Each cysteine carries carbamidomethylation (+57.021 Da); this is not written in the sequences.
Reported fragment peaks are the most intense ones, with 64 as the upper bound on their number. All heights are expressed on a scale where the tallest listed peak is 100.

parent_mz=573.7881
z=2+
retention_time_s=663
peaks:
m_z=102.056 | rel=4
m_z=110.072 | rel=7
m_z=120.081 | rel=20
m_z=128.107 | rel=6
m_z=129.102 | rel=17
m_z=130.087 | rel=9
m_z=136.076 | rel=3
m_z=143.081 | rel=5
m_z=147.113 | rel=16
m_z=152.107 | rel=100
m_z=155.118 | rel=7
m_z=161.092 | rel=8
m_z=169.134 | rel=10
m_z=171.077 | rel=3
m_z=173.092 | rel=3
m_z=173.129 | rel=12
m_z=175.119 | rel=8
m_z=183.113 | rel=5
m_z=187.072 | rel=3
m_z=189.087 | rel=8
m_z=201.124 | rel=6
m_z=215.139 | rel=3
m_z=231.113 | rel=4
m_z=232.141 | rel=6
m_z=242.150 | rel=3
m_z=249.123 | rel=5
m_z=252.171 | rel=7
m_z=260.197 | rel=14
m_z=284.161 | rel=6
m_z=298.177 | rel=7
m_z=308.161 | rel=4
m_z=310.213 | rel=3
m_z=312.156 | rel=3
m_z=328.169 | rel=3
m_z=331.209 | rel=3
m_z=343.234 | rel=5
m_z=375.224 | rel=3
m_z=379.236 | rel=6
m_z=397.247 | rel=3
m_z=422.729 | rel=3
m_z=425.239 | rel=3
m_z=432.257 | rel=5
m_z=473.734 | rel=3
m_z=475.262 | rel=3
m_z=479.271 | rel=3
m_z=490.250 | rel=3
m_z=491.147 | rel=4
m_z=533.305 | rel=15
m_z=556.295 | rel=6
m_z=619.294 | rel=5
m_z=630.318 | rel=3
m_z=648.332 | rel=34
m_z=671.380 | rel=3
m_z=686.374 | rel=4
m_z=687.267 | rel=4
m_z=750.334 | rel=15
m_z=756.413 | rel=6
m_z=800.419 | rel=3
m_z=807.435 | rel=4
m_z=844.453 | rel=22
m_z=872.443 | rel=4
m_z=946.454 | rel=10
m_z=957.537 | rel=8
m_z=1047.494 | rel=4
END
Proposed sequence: VTK[Crotonyl]MEDDIK
Confidence: high
Mods: crotonylation on K3
Theoretical neutral mass: 1145.5638 Da
Explained intensity: 27%
Bond coverage: 8 of 8
Precursor neutral mass: 1145.562 Da
Order not shown by the fragments: none
Annotated peaks: 102.056 [immonium E] | 129.102 [y1-H2O] | 130.087 [y1-NH3] | 147.113 [y1] | 173.129 [a2] | 183.113 [b2-H2O] | 201.124 [b2] | 260.197 [y2] | 375.224 [y3] | 379.236 [b3-H2O] | 397.247 [b3] | 473.734 [y7(2+)] | 490.250 [y4] | 491.147 [int MEDD] | 619.294 [y5] | 750.334 [y6] | 946.454 [y7] | 1047.494 [y8]

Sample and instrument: Source organism: Escherichia coli. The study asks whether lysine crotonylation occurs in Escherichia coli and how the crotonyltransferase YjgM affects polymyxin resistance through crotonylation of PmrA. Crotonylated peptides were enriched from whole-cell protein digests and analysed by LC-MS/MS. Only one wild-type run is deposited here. Digestion enzyme: trypsin. Instrument: Q Exactive; fragmentation: HCD.